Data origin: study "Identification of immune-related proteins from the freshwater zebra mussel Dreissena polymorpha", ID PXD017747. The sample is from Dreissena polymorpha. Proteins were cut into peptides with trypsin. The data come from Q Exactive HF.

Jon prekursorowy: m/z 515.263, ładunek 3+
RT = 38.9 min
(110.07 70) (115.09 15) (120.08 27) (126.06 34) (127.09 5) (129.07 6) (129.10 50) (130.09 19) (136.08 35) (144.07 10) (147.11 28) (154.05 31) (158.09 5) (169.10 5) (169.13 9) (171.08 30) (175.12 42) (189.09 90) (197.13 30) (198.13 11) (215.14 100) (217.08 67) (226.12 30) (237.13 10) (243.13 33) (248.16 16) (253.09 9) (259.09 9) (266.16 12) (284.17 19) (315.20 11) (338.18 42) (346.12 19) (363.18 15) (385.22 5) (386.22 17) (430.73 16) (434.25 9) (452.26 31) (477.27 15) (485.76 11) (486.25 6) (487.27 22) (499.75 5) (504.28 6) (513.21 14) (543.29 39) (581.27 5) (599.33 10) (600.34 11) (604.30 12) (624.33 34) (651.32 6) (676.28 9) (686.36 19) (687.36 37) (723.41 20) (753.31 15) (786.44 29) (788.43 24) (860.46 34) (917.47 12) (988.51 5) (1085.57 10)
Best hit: SEELPQHVFTQTK
Confidence: very high, 99%
PTMs: none; Molecular formula: C68H106N18O23; Bonds covered: 10 of 12; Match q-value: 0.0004; Neutral mass: 1542.767 Da; Residues whose order the peaks leave open: S1-E2, T10-Q11
Fragment matches: imm H (110.07), imm F (120.08), y_1-H2O (129.10), y_1-NH3 (130.09), y_1 (147.11), a_2 (189.09), b_2 (217.08), y_2 (248.16), b_3 (346.12), internal PQH (363.18), y_7^2 (430.73), y_4 (477.27), y_8-H2O^2 (485.76), y_8-NH3^2 (486.25), y_9^2 (543.29), y_5 (624.33), y_6 (723.41), y_7 (860.46), y_8 (988.51), y_9 (1085.57)